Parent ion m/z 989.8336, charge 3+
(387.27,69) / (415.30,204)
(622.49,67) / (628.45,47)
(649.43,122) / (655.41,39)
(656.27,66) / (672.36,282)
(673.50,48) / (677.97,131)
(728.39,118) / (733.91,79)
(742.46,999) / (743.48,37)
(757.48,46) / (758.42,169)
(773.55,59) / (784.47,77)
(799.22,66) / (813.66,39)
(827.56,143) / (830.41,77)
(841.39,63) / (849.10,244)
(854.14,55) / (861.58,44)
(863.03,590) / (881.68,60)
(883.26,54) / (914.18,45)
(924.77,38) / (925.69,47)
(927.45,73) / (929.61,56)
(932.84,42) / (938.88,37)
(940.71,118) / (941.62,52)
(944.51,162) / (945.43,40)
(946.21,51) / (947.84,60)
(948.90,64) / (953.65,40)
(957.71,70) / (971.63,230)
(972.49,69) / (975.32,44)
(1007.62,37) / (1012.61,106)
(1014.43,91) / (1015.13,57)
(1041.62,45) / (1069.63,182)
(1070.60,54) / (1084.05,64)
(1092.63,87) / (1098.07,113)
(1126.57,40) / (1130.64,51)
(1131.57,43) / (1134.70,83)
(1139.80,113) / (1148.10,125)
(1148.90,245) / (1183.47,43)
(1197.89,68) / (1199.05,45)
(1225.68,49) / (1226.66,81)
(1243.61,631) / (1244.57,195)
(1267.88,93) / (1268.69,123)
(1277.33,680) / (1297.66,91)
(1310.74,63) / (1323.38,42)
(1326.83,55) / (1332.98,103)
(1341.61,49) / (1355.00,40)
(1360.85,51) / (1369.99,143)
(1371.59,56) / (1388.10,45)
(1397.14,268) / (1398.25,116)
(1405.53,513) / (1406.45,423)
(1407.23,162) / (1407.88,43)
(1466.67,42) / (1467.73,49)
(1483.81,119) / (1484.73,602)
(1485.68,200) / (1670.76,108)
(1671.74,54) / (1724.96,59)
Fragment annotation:
- 415.30: b2
- 622.49: y13++
- 628.45: a5
- 649.43: b9++ or y14-NH3++
- 672.36: y7
- 673.50: y7 13C
- 677.97: b10++ or y15-NH3++
- 742.46: b11++
- 773.55: y8
- 784.47: b6
- 827.56: b13++
- 830.41: y9
- 841.39: b7
- 863.03: b14++
- 927.45: y10-NH3
- 944.51: y10
- 945.43: y10 13C
- 1012.61: b17++
- 1014.43: y19++
- 1069.63: b18++
- 1092.63: y21++
- 1098.07: b19++
- 1130.64: y12
- 1131.57: y12 13C
- 1139.80: b20-H2O++
- 1148.90: b20++
- 1243.61: y13
- 1244.57: y13 13C
- 1277.33: y25++
- 1326.83: a10
- 1371.59: y15
- 1397.14: b26++
- 1466.67: y16-H2O
- 1467.73: y16-NH3
- 1483.81: b11
- 1484.73: y16
- 1485.68: y16 13C
- 1670.76: y18
- 1671.74: y18 13C
- 1724.96: b14
Candidates:
- [TMT6plex]-GQP[Oxidation]GAQGVK[TMT6plex]GEP[Oxidation]GAP[Oxidation]GENGTP[Oxidation]GQAGAR (moderate, 70%)
Neutral mass: 2966.479 Da

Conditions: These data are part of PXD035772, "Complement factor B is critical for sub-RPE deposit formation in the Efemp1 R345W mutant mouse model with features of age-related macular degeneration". Sample origin: Mus musculus. Proteolysis was carried out with trypsin. Fragment spectra were generated by CID and measured on Orbitrap Fusion Lumos. Fragment m/z values are accurate only to about 0.5.